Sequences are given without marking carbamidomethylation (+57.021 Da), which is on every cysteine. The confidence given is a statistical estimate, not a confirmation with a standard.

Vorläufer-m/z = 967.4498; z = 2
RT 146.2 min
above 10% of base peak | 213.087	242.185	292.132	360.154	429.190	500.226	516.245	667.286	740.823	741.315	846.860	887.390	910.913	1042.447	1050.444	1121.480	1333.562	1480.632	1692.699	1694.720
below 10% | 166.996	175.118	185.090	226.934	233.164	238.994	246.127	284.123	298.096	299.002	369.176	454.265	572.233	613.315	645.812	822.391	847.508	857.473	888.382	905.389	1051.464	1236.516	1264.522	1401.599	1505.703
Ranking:
* LKPDFPDAYCNLAHCL | 0.99
Mods: only the fixed ones
Calculated mass: 1932.8862 Da
Mass error: -0.6 ppm
Explained intensity: 79%
Backbone bonds with an ion: 12 of 15
Order not shown by the fragments: P3-D4, C10-N11, C15-L16
Ions assigned: 185.090 is internal-PD-CO; 213.087 is internal-PD; 242.185 is b(2); 284.123 is internal-PDA; 292.132 is y(2); 298.096 is internal-HC; 360.154 is internal-PDF; 429.190 is y(3); 454.265 is b(4); 500.226 is y(4); 572.233 is internal-PDFPD; 613.315 is y(5); 667.286 is y(11)++; 740.823 is y(12)++; 846.860 is y(14)++; 887.390 is y(7); 910.913 is y(15)++; 1050.444 is y(8); 1121.480 is y(9); 1236.516 is y(10); 1333.562 is y(11); 1480.632 is y(12); 1505.703 is b(13); 1692.699 is y(14)

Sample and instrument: Sample origin: Homo sapiens. Sample conditions: strain: K562; treatment: none (nuclear proteome); extract: nuclear extract, FASP digest; method: label-free, SAX fractionation; fraction: SAX pH 5. Fragmentation method: HCD.